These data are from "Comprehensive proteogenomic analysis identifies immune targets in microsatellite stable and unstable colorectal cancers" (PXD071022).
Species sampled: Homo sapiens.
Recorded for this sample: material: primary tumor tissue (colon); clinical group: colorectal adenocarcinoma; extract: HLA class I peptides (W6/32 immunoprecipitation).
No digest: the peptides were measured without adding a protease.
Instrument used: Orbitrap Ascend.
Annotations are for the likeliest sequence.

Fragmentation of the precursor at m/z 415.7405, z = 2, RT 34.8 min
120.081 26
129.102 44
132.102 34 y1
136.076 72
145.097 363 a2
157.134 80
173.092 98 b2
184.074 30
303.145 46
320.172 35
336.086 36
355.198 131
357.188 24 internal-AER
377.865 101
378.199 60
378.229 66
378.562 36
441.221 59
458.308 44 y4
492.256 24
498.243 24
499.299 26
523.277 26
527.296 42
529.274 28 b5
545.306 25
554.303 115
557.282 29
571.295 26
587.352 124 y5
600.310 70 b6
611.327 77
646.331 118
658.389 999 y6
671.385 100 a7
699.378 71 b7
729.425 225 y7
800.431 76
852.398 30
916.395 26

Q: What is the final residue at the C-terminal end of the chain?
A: Leucine or isoleucine, L/I.

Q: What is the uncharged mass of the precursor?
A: 829.466 Da [(m/z − 1.00728) × 2].

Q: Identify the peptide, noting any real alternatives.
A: TAAERAVL
Estimated probability: 0.99